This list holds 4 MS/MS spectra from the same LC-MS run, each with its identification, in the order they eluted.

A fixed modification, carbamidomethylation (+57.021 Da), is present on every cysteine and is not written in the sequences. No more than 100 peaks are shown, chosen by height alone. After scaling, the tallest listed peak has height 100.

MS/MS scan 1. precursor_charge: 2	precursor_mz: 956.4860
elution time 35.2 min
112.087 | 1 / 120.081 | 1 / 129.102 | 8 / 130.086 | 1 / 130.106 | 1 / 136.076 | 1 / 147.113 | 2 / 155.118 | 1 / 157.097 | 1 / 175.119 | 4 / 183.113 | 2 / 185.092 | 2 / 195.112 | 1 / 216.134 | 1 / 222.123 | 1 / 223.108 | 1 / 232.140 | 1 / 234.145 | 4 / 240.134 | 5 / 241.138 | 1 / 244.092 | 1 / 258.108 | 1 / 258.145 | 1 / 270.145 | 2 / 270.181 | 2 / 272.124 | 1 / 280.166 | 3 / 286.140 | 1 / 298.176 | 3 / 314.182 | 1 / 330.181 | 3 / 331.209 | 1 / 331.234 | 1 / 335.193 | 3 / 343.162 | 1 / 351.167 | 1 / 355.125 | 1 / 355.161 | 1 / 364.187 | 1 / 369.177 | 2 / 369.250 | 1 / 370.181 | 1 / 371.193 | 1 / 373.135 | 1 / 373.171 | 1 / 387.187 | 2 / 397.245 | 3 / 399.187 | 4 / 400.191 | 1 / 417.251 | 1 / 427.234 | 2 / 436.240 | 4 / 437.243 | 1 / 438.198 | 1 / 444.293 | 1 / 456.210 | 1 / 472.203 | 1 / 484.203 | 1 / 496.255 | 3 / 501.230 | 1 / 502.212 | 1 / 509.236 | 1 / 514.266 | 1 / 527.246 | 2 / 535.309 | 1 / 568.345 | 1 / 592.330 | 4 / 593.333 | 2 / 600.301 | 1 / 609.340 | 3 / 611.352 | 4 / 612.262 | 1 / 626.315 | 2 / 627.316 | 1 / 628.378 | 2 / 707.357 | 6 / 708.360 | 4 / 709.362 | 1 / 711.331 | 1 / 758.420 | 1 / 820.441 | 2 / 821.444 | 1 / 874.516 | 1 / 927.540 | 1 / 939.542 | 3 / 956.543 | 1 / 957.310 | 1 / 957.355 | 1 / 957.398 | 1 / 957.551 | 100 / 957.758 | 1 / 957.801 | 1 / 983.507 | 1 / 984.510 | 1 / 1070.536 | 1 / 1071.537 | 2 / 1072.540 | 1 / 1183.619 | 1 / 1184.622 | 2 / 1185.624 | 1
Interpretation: EKEDQVLSYIN[Deamidated]GVTTSK (prob. 99%)
Modifications: deamidation on N11 | Mass error: +5.3 ppm | Intensity explained: 30% | Organism: Homo sapiens
What each peak is:
129.102	y1-H2O
707.357	y7
240.134	b2-H2O
592.330	y6
708.360	y7 isotope
436.240	y4
234.145	y2
335.193	y3
593.333	y6 isotope
147.113	y1
369.177	b3-H2O
1071.537	y10 isotope
387.187	b3
820.441	y8
1070.536	y10
484.203	b4-H2O
437.243	y4 isotope
821.444	y8 isotope
355.125	int EDQ-H2O
373.135	int EDQ
258.145	b2
343.162	int DQV
1183.619	y11
709.362	y7 2nd isotope
136.076	imm(Y)
216.134	y2-H2O
241.138	b2-H2O isotope
535.309	y5
984.510	y9 isotope
286.140	int IN[Deamidated]G
355.161	int KED-H2O
501.230	int KEDQ
130.086	y1-NH3
612.262	b5-H2O
1072.540	y10 2nd isotope
472.203	int EDQV
502.212	b4
373.171	int KED
983.507	y9
370.181	b3-H2O isotope
272.124	int N[Deamidated]GV
711.331	b6-H2O
130.106	y1-H2O isotope
364.187	int LSY

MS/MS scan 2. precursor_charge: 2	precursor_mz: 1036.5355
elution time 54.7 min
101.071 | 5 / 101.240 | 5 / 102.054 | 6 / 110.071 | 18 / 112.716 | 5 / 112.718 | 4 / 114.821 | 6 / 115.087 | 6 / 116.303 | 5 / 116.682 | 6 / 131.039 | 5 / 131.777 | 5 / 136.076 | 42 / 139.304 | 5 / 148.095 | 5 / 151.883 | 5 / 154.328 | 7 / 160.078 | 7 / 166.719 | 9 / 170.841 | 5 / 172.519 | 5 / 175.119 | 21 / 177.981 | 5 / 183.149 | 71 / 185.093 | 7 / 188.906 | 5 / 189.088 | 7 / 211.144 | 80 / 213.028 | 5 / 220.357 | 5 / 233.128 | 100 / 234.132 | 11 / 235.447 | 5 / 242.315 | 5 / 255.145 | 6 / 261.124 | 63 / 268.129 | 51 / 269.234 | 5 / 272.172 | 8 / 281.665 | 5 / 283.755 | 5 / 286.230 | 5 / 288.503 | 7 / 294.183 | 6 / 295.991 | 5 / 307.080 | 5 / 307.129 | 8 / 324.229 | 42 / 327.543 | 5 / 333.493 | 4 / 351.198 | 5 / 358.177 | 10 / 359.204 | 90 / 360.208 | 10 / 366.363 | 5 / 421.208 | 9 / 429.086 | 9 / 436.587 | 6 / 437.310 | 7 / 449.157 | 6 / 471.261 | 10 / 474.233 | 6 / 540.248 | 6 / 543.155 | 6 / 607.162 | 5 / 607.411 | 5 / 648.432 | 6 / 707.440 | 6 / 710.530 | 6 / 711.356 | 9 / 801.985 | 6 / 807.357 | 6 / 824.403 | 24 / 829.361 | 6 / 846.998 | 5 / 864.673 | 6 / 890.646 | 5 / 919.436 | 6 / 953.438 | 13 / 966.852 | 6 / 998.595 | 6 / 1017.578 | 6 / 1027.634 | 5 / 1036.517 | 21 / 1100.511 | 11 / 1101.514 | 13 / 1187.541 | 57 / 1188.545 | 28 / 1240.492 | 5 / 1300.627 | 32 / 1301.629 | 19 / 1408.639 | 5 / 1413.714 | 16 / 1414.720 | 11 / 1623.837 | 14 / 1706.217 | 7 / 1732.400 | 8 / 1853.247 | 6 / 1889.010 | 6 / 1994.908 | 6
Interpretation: TSPYPIILSFENHVDSPR (prob. 99%)
Modifications: none | Mass error: +9.2 ppm | Intensity explained: 44% | Organism: Homo sapiens
What each peak is:
359.204	y3
1187.541	y10
268.129	b3-H2O
136.076	imm(Y)
324.229	int PII
1300.627	y11
1188.545	y10 isotope
824.403	y7
175.119	y1
1301.629	y11 isotope
110.071	imm(H)
1413.714	y12
1623.837	y14
953.438	y8
1101.514	y9 isotope
1100.511	y9
1414.720	y12 isotope
471.261	int PYPI
358.177	int PYP
360.208	y3 isotope
272.172	y2
437.310	int PIIL
189.088	b2
255.145	y2-NH3
474.233	y4
102.054	imm(E)

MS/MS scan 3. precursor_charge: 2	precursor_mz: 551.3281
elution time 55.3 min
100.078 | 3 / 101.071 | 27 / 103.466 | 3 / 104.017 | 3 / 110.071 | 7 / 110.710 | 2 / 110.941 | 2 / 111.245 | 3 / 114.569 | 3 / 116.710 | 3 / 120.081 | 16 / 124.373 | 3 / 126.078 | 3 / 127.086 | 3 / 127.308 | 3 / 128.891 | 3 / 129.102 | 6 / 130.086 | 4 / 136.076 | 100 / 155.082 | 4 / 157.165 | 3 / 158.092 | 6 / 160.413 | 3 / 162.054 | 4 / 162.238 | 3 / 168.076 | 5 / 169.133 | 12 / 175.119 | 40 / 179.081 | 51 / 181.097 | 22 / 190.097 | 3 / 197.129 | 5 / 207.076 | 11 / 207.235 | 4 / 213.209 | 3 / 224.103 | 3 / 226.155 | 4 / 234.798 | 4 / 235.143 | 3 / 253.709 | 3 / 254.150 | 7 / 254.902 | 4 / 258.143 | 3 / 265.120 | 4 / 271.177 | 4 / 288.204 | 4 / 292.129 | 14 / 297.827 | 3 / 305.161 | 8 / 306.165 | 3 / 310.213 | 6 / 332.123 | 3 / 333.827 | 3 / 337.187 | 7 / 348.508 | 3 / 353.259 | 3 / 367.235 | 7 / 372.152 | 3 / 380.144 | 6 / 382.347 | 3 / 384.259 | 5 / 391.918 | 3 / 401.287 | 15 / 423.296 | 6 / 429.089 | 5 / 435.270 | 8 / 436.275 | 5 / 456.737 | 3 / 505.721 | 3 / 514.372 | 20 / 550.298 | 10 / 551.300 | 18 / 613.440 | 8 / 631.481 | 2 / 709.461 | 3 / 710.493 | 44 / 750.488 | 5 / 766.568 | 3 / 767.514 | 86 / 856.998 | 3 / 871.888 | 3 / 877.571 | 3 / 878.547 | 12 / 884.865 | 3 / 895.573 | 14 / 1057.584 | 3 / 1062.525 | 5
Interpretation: [Carbamyl]-YQGPVLLIR (prob. 99%)
Modifications: carbamylation on the N-terminus | Mass error: +6.7 ppm | Intensity explained: 63% | Organism: Homo sapiens
What each peak is:
136.076	imm(Y)
767.514	y7
179.081	a1
710.493	y6
175.119	y1
101.071	imm(Q)
514.372	y4
401.287	y3
895.573	y8
169.133	int PV-CO
878.547	y8-NH3
207.076	b1
613.440	y5
254.150	int GPV
367.235	int GPVL
310.213	int PVL
423.296	int PVLL
158.092	y1-NH3
750.488	y7-NH3
197.129	int PV
384.259	y7^2+
155.082	int GP
288.204	y2
271.177	y2-NH3
127.086	int GP-CO

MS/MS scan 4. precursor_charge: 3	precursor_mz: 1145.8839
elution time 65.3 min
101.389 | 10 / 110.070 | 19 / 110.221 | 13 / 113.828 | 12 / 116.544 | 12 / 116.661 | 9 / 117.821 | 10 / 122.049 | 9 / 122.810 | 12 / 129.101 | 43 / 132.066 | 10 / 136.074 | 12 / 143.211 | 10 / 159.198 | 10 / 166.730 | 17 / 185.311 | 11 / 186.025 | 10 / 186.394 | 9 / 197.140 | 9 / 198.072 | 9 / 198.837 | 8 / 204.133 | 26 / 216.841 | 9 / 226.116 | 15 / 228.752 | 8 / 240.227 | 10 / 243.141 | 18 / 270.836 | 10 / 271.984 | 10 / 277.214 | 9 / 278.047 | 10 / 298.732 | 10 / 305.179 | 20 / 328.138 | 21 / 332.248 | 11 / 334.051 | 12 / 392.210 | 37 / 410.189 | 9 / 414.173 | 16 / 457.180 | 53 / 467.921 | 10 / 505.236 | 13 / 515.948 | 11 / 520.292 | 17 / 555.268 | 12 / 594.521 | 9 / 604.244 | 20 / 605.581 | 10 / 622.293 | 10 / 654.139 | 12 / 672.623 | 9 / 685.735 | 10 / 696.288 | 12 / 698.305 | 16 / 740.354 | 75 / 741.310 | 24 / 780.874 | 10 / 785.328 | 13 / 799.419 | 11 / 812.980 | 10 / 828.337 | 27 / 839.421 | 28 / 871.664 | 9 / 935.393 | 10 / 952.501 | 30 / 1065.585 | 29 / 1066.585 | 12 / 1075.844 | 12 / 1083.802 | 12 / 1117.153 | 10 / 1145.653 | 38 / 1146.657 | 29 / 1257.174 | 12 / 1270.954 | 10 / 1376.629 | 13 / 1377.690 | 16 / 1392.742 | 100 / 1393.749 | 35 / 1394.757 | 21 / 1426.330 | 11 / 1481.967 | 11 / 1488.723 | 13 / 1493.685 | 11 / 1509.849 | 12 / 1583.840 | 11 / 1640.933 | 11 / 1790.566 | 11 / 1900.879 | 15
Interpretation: [Carbamyl]-FHEFHSPALEDADFDNKPMVLLVGQYSTGK (prob. 90%)
Modifications: carbamylation on the N-terminus | Mass error: +1.7 ppm | Intensity explained: 48%
What each peak is:
1392.742	y13
740.354	y7
457.180	b3
129.101	y1-H2O
392.210	y4
1393.749	y13 isotope
952.501	y9
1065.585	y10
839.421	y8
828.337	b6
204.133	y2
741.310	b5
328.138	b2
1394.757	y13 2nd isotope
604.244	b4
305.179	y3
110.070	imm(H)
243.141	int NK
414.173	int HEF
505.236	int FDNK
1066.585	y10 isotope
136.074	imm(Y)
555.268	y5

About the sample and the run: Material from Homo sapiens was analysed. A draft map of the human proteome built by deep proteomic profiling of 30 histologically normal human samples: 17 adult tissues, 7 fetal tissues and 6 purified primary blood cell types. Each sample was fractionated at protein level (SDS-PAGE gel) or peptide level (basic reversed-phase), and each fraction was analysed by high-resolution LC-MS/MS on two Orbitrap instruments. Sample conditions: clinical group: histologically normal; time: adult; material: platelets; extract: basic reversed-phase peptide fractionation; method: basic reversed-phase fractionation, LTQ Orbitrap Velos; fraction: 16. Digestion was done with trypsin. Fragmentation | HCD.